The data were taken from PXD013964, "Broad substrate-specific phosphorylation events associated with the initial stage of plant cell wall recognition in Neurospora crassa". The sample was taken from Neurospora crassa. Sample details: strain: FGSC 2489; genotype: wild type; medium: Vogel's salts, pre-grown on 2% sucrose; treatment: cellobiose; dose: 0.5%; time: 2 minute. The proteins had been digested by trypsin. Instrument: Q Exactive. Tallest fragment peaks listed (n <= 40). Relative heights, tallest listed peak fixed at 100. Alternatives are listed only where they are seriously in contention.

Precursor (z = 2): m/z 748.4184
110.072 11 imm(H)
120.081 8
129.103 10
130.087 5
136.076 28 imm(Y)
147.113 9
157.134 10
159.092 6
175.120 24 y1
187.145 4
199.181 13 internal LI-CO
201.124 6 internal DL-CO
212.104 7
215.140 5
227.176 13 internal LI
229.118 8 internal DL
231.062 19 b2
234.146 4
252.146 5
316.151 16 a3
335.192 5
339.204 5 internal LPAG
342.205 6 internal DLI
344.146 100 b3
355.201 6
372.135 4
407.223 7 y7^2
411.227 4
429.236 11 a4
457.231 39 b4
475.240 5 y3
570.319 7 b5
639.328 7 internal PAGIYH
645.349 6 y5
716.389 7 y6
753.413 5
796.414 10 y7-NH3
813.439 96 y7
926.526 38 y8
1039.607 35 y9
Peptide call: DDLIILPAGIYHR (confidence 99%)
Formula: C69H110N18O19 | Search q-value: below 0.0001 | Taxon: Neurospora crassa